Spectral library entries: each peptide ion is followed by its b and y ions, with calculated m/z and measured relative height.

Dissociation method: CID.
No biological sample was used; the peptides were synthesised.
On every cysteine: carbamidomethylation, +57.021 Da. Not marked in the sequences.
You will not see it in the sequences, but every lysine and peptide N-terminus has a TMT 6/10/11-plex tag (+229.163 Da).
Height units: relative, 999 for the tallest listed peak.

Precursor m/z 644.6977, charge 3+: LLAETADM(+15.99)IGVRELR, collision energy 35
  288.203 470 y2
  343.254 50 b1
  417.246 20 y3
  421.764 20 y7^2+
  456.338 60 b2
  495.282 400 y8^2+
  527.375 40 b3
  552.795 10 y9^2+
  656.418 110 b4
  672.415 10 y5
  703.359 30 y12^2+
  729.437 50 y6
  738.877 50 y13^2+
  757.466 30 b5
  758.424 50 b12^2+
  795.419 100 y14^2+
  822.945 999 b13^2+
  828.503 50 b6
  879.487 180 b14^2+
  943.530 310 b7
  989.556 20 y8
  1090.565 20 b8

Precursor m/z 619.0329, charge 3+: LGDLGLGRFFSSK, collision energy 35
  343.254 20 b1
  376.276 30 y1
  400.276 20 b2
  463.308 40 y2
  506.311 90 b8^2+
  515.303 380 b3
  529.303 20 y7^2+
  550.340 90 y3
  628.387 20 b4
  670.898 999 y10^2+
  685.408 60 b5
  697.408 80 y4
  756.922 60 y12^2+
  798.492 40 b6
  844.477 80 y5
  855.514 20 b7

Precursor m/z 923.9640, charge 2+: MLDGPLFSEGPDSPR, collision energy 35
  359.204 220 y3
  361.211 90 b1
  474.231 100 y4
  571.283 30 y5
  589.322 999 b3
  628.305 280 y6
  629.807 20 y12^2+
  646.343 70 b4
  687.320 10 y13^2+
  743.396 20 b5
  757.348 30 y7
  844.380 90 y8
  856.480 90 b6
  991.448 50 y9
  1003.548 80 b7
  1090.580 40 b8
  1104.532 20 y10
  1201.585 100 y11
  1219.623 170 b9
  1258.606 969 y12
  1276.645 40 b10
  1373.633 90 y13
  1486.717 60 y14
  1488.724 210 b12
  1575.756 30 b13
  1672.809 20 b14

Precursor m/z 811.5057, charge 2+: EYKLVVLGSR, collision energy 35
  262.151 10 y2
  319.172 60 y3
  359.213 140 b1
  432.257 110 y4
  522.276 70 b2
  531.325 150 y5
  546.347 490 b5^2+
  550.871 40 y8^2+
  595.881 669 b6^2+
  630.393 140 y6
  632.403 999 y9^2+
  652.423 440 b7^2+
  680.934 310 b8^2+
  724.450 380 b9^2+
  743.477 170 y7
  879.534 170 b3
  992.618 150 b4
  1091.687 260 b5
  1100.735 130 y8
  1190.755 300 b6
  1263.799 230 y9
  1303.839 150 b7
  1360.860 60 b8
  1447.892 200 b9

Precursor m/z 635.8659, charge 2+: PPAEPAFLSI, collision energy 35
  219.134 291 y2
  332.218 208 y3
  479.286 208 y4
  495.313 125 b3
  550.324 167 y5
  624.355 874 b4
  647.376 666 y6
  776.419 42 y7
  792.445 416 b6
  939.514 999 b7
  1052.598 957 b8